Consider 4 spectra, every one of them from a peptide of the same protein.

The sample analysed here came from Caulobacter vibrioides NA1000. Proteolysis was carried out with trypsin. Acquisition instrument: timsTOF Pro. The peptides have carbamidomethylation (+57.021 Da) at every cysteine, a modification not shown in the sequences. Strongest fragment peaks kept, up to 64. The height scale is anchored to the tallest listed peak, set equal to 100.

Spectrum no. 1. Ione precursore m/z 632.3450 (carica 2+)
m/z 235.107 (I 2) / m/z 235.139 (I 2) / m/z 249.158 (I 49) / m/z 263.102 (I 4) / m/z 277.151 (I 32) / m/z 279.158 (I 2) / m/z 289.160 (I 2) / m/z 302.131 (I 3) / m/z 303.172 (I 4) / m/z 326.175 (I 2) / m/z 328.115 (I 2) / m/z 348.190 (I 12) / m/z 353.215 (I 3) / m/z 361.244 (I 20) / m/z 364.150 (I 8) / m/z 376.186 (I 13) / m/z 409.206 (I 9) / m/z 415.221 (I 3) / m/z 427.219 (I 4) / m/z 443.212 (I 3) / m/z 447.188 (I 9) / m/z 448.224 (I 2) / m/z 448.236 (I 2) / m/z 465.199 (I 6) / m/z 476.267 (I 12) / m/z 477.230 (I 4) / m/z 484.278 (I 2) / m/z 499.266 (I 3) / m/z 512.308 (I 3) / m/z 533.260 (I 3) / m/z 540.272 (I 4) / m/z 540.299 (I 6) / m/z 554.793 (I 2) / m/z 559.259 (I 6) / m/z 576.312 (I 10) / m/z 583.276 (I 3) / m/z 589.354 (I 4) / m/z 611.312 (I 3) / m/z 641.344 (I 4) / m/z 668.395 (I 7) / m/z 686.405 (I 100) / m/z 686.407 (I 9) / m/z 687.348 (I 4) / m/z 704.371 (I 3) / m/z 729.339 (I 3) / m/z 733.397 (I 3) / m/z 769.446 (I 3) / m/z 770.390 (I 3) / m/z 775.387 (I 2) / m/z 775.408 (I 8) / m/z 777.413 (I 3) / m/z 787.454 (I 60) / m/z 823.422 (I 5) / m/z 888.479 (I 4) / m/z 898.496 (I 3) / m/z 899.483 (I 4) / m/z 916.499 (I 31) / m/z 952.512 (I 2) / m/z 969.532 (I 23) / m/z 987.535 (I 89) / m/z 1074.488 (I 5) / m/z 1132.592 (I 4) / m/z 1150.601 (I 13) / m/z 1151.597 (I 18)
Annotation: 987.535 = y9, 787.454 = y7, 249.158 = a2, 277.151 = b2, 916.499 = y8, 969.532 = y9-H2O, 361.244 = y3, 1151.597 = y10 13C, 1150.601 = y10, 476.267 = y4, 348.190 = b3, 686.407 = y6, 364.150 = int. YAE, 668.395 = y6-H2O, 540.299 = int. PLDTL, 465.199 = int. YAET, 589.354 = y5, 899.483 = y8-NH3, 1132.592 = y10-H2O, 477.230 = b4, 427.219 = int. TPLD, 769.446 = y7-H2O, 898.496 = y8-H2O, 235.107 = int. YA
Suggested sequence: IYAETPLDTLK
Estimated confidence: 0.99
Runners-up: none found
Likely also present: DFLIAQGVSSAR, charge 2, m/z 632.34; its peaks: 263.102 = b2, 376.186 = b3, 576.312 = y6, 704.371 = y7, 775.408 = y8

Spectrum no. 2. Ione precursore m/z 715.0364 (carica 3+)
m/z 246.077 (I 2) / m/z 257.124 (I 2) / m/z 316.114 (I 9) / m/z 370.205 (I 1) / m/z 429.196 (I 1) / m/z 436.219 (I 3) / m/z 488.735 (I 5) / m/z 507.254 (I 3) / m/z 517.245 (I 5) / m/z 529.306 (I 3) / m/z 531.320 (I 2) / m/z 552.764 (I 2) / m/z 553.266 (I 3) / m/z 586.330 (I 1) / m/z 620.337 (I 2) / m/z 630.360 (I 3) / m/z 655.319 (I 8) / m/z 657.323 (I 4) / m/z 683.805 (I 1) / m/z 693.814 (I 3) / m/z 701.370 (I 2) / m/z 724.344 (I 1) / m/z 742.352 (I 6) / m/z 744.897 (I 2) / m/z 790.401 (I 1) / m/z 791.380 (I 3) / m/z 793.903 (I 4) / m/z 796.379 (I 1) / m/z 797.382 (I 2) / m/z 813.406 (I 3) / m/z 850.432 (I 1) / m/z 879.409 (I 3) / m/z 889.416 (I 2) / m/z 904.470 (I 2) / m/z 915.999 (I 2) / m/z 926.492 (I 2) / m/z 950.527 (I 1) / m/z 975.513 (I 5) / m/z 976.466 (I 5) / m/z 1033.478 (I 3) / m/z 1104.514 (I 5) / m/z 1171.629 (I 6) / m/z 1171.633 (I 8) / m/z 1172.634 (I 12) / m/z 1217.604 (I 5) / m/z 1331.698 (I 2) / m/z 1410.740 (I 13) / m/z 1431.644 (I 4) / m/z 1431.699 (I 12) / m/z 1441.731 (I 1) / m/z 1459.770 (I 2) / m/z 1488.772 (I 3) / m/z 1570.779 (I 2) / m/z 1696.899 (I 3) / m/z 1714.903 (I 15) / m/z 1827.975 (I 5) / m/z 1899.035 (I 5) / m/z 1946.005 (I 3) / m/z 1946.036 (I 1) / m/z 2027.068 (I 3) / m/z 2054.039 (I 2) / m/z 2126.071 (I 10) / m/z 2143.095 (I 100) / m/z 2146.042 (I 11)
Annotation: 2143.095 = prec, 1714.903 = y15, 316.114 = b3, 655.319 = y5, 742.352 = y6, 517.245 = y9 2+, 1104.514 = y10, 1827.975 = y16, 1899.035 = y17, 976.466 = y8, 488.735 = y8 2+, 1217.604 = y11, 793.903 = y14 2+, 657.323 = y12-NH3 2+, 879.409 = y7, 813.406 = b7, 1488.772 = b14, 553.266 = y10 2+ 13C, 1033.478 = y9, 1696.899 = y15-H2O, 552.764 = y10 2+, 701.370 = b13 2+, 926.492 = b8, 744.897 = b14 2+, 724.344 = y6-H2O, 1441.731 = y13-NH3, 370.205 = int. QQI, 796.379 = b7-NH3, 429.196 = b4
Suggested sequence: DEALKQQIIAGPHSPGYYR
Estimated confidence: 0.99
Runners-up: none found

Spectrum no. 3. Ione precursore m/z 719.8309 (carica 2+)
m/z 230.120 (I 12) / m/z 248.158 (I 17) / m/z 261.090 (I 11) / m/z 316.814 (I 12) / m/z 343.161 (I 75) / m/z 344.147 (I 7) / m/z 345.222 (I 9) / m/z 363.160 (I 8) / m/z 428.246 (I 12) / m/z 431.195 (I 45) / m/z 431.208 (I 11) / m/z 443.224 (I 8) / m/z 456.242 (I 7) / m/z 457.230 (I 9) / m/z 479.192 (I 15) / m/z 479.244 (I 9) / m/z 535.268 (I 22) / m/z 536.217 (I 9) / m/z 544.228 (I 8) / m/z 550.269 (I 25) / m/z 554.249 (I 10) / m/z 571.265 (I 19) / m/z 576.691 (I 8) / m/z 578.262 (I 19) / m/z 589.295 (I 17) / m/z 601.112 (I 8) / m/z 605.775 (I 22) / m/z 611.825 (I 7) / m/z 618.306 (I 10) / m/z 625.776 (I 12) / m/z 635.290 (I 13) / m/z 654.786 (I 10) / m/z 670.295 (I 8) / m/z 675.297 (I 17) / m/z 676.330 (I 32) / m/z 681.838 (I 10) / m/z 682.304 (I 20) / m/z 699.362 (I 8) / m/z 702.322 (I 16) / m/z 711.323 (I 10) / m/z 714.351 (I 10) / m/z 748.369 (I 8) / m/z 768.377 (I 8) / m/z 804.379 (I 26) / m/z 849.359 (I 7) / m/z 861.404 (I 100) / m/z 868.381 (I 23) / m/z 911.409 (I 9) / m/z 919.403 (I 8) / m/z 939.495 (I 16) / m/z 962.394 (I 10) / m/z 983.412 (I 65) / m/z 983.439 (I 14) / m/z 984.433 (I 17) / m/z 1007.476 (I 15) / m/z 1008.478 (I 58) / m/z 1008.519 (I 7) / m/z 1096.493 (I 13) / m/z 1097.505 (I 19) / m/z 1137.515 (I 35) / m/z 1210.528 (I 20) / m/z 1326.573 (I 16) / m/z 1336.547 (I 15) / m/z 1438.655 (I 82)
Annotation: 343.161 = b3, 983.412 = y8, 804.379 = y7-CH4SO, 868.381 = y7, 605.775 = y10 2+, 535.268 = y5, 682.304 = y6, 1210.528 = y10, 571.265 = b5, 248.158 = y2, 1096.493 = y9, 428.246 = a4, 431.208 = y4-NH3, 618.306 = y6-CH4SO, 654.786 = y11-NH3 2+, 554.249 = b5-NH3, 711.323 = prec-NH3 2+, 919.403 = y8-CH4SO, 456.242 = b4
Suggested sequence: IDNLDWM(ox)SAETK
Estimated confidence: 0.99
Runners-up: none found

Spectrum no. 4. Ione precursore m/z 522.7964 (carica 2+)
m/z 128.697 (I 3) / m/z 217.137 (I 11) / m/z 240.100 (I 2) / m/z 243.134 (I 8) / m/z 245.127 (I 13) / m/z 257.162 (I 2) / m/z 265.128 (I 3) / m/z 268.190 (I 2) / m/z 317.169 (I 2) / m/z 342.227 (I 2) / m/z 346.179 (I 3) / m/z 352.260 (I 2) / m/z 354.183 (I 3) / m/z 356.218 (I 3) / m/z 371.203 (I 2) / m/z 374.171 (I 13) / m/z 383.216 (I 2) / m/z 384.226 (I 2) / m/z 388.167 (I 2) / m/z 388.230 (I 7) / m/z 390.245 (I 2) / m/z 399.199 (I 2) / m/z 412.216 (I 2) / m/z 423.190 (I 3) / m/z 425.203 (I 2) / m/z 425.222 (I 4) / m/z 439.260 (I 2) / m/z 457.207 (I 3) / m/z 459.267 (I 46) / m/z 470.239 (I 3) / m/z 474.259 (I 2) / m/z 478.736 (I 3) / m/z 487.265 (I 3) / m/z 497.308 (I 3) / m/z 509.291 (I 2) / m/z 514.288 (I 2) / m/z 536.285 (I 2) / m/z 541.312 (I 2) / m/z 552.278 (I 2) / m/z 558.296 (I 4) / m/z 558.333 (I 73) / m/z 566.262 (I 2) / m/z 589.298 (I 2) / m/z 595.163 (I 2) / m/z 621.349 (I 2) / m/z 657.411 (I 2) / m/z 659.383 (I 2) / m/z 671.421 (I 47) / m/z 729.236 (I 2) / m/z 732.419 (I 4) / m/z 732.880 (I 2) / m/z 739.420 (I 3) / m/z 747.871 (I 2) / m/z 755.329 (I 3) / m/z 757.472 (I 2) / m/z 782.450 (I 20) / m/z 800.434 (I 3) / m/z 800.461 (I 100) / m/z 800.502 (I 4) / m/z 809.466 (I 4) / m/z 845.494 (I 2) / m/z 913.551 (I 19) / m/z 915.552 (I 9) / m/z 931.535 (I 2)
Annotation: 800.461 = y7, 558.333 = y5, 671.421 = y6, 459.267 = y4, 782.450 = y7-H2O, 913.551 = y8, 374.171 = b3, 217.137 = a2, 243.134 = int. LE, 388.230 = y3, 346.179 = a3, 356.218 = int. LEL, 487.265 = b4, 384.226 = int. VANV, 257.162 = y2-NH3, 371.203 = y3-NH3, 541.312 = y5-NH3, 514.288 = prec-NH3 2+
Suggested sequence: MLELVANVR
Estimated confidence: 0.99
Runners-up: none found

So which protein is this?
Zinc metalloprotease (CCNA_03619, A0A0H3CCN8).

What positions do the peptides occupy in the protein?
IYAETPLDTLK (324-334), MLELVANVR (407-415), IDNLDWMSAETK (422-433), DEALKQQIIAGPHSPGYYR (654-672).

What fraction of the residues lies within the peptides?
The covered part amounts to 51 of 706 residues (7%).